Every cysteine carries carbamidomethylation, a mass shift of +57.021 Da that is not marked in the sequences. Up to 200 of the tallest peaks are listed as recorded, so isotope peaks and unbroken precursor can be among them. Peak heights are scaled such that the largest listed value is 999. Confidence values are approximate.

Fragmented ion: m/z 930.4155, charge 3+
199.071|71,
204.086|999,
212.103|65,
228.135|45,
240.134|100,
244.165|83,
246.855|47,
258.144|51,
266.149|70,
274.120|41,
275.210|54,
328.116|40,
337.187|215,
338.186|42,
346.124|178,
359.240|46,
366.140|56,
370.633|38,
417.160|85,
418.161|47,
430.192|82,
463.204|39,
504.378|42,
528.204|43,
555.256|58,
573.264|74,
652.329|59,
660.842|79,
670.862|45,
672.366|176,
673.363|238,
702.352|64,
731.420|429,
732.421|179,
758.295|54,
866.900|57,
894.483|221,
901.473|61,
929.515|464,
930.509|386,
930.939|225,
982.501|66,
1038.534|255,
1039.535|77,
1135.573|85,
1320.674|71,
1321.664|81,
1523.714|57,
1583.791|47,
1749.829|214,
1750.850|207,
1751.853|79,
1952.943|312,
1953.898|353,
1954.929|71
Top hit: SDLNPANGSYPFQALR carrying about 1038 Da of N-glycan of unsettled composition, taking the precursor as the M+1 isotope peak
Reliability: high, 90%
Ion assignments: 204.086 is ox HexNAc; 731.420 is y6; 1952.943 is Y1; 1038.534 is y9; 894.483 is y7; 1749.829 is Y0; 732.421 is y6 M+1; 430.192 is b4; 660.842 is y12++; 1039.535 is y9 M+1; 1320.674 is y12; 212.103 is internal NP; 652.329 is y12-NH3++; 366.140 is ox HexHexNAc; 359.240 is y3; 228.135 is internal LN

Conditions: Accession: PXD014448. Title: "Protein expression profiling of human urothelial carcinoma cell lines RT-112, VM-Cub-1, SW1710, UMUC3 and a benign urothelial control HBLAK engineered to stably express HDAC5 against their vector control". The sample is from Homo sapiens. The proteins were cleaved with trypsin. Instrument: Q Exactive; fragmentation: HCD.